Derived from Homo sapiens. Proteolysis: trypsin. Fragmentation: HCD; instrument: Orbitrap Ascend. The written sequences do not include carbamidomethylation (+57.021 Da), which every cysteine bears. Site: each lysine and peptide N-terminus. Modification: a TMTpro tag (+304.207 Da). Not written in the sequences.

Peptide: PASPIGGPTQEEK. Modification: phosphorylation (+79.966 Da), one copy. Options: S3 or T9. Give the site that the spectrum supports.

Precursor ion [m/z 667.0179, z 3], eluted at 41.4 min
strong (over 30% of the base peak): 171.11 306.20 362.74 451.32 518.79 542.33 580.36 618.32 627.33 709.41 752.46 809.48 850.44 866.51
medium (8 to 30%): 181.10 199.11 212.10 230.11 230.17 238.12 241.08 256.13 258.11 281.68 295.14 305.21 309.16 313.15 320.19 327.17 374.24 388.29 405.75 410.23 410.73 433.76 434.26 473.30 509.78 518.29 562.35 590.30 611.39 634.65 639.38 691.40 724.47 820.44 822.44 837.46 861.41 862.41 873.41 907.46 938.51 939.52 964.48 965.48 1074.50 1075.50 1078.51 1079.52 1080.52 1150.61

On the basis of y6++ at 518.29, b5+ at 850.44 and b7+ at 964.48, the site that fits is S3, not T9. It sits on S3: PAS[+79.9663]PIGGPTQEEK.

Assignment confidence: very strong, 99%
Matched peaks:
m/z 580.36: y2+
m/z 709.41: y3+
m/z 451.32: y1+
m/z 542.33: b3-H3PO4+
m/z 866.51: b7-H3PO4+
m/z 752.46: b5-H3PO4+
m/z 809.48: b6-H3PO4+
m/z 171.11: internal IG
m/z 850.44: b5+
m/z 305.21: intact tag
m/z 837.46: y4+
m/z 822.44: a5+
m/z 820.44: y4-NH3+
m/z 639.38: b4-H3PO4+
m/z 181.10: internal PT-H2O
m/z 965.48: b7+ isotope
m/z 199.11: internal PT
m/z 518.29: y6++
m/z 691.40: y3-H2O+
m/z 939.52: y5+ isotope
m/z 562.35: y2-H2O+
m/z 410.23: y4-H2O++
m/z 964.48: b7+
m/z 938.51: y5+
m/z 473.30: b2+
m/z 327.17: internal PTQ
m/z 907.46: b6+
m/z 309.16: internal PTQ-H2O
m/z 238.12: internal GPT-H2O
m/z 313.15: internal GGPT
m/z 212.10: internal GGP
m/z 258.11: internal QE
m/z 509.78: y6-NH3++
m/z 230.11: internal TQ
m/z 256.13: internal GPT
m/z 281.68: y2-H2O++